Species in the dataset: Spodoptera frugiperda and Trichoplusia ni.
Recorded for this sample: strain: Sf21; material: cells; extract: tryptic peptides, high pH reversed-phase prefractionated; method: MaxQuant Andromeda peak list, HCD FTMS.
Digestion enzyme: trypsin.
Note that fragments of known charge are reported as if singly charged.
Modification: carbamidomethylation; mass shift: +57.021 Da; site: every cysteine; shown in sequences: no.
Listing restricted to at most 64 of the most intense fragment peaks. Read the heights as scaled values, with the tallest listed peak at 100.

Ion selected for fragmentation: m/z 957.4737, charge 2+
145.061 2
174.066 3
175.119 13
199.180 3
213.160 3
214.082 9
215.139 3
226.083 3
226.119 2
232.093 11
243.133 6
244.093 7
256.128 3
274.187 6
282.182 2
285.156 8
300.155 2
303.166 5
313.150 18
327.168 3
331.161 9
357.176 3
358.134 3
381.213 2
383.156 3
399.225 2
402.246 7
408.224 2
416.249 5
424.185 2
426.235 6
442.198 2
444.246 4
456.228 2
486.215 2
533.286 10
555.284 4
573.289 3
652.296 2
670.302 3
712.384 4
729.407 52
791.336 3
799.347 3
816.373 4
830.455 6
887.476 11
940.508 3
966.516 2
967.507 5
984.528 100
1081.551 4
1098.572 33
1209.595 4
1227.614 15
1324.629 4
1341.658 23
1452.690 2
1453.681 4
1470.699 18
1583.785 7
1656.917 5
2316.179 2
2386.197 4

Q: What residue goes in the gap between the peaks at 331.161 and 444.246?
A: Gap: 113.085 | Match: leucine or isoleucine (L/I) | Residue mass: 113.084

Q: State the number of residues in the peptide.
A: 18 residues.

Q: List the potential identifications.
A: SGSVLENENPGTPVMQVR
Reliability: 99%

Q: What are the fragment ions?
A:
b2: 145.061
y1: 175.119
internal VL: 213.160
b3-H2O: 214.082
internal LE-CO: 215.139
internal EN-H2O: 226.083
b3: 232.093
internal LE: 243.133
internal EN: 244.093
internal PGT: 256.128
y2: 274.187
a4: 303.166
b4-H2O: 313.150
b4: 331.161
internal LEN: 357.176
internal NEN: 358.134
y3: 402.246
a5: 416.249
b5-H2O: 426.235
b5: 444.246
internal PVMQ: 456.228
internal LENE: 486.215
y4: 533.286
b6: 573.289
b7-NH3: 670.302
y6-NH3: 712.384
y6: 729.407
b8-NH3: 799.347
b8: 816.373
y7: 830.455
y8: 887.476
y9-H2O: 966.516
y9-NH3: 967.507
y9: 984.528
y10-NH3: 1081.551
y10: 1098.572
y11-H2O: 1209.595
y11: 1227.614
y12-NH3: 1324.629
y12: 1341.658
y13-H2O: 1452.690
y13-NH3: 1453.681
y13: 1470.699
y14: 1583.785